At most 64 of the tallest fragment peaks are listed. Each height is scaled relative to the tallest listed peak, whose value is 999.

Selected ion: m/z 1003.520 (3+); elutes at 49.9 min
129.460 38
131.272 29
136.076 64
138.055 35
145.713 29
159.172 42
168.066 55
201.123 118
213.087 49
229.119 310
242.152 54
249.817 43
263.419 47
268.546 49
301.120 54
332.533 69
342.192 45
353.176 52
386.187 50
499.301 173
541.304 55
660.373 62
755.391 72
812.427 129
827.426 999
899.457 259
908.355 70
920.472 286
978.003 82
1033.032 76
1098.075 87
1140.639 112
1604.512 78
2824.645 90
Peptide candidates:
#1 VELSEQQLQLWPSDVDKLSPTDNLPR picked at isotope +1 - good
Monoisotopic mass: 3006.5298 Da | Bonds covered: 7 of 25 | Protein match: 2',3'-cyclic-nucleotide 3'-phosphodiesterase (CNP, P09543) | Protein's organism: Homo sapiens | Observed mass: 3007.538 Da (M+1 peak) | Order taken from the database: V1-E2, L3-L10, P12-D16, K17-L18, P20-D22, N23-R26
Peak labels:
499.301 → y(4)
812.427 → y(7)
899.457 → y(8)
1140.639 → y(10)
827.426 → y(15)^2
920.472 → y(16)^2
229.119 → b(2)
201.123 → a(2)
242.152 → QL internal

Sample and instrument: The sample under study is from Homo sapiens. Protease used: trypsin. MS/MS fragmentation: HCD.